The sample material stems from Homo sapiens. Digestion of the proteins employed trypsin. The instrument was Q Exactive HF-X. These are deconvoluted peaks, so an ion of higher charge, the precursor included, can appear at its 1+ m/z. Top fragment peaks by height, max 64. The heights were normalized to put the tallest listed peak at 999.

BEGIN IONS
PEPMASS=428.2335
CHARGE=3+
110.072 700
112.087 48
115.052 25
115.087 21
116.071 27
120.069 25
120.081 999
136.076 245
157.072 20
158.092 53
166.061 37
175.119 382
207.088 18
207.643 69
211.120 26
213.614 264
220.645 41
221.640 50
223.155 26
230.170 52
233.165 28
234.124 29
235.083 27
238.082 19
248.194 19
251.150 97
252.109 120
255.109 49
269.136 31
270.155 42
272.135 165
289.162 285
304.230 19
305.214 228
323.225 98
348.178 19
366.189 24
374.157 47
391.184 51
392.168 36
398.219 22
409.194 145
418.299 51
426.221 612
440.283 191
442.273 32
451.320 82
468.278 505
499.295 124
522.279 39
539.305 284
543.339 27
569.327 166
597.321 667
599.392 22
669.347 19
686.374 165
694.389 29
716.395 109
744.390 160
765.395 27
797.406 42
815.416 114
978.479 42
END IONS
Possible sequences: {"(tmtpro)-YEFLHNR": "99%"}
Formula: C53[13C]7H88N14[15N]2O15; Mass error: -0.3 ppm; Share of listed intensity explained: 84%; Cleavages seen: 6 of 6; Protein match: Fibronectin type III and SPRY domain-containing protein 2 (FSD2, A1L4K1); Protein's organism: Homo sapiens; Measured neutral mass: 1281.679 Da; Residues whose order the peaks leave open: none
Peaks accounted for:
175.119 y1
289.162 y2
426.221 y3
213.614 y3^2
539.305 y4
270.155 y4^2
686.374 y5
815.416 y6
468.278 b1
597.321 b2
744.390 b3
158.092 y1-NH3
272.135 y2-NH3
409.194 y3-NH3
522.279 y4-NH3
669.347 y5-NH3
797.406 y6-H2O
440.283 a1
569.327 a2
716.395 a3
223.155 int LH-CO
251.150 int LH
252.109 int HN
398.219 int FLH
110.072 imm(H)
112.087 imm(R-NH3)
120.081 imm(F)
136.076 imm(Y)
305.214 whole tag